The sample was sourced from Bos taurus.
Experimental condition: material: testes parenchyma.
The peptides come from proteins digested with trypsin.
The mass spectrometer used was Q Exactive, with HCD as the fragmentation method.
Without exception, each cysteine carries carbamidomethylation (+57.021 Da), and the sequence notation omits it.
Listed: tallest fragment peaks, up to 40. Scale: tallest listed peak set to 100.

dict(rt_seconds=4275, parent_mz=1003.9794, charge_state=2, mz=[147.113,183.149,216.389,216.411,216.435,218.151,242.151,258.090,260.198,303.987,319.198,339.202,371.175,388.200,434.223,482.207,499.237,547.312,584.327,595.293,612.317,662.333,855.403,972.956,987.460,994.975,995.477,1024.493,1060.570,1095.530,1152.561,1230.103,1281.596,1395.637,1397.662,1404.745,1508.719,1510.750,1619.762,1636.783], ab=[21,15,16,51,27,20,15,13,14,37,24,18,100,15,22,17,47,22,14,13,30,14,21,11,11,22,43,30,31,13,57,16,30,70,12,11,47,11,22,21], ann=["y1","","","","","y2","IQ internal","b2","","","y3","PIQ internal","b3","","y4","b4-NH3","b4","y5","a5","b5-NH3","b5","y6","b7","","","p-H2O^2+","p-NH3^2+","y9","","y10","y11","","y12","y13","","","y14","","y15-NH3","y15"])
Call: CPIQLNEGASFQDLDTAK - 99%
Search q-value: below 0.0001; Species: Bos taurus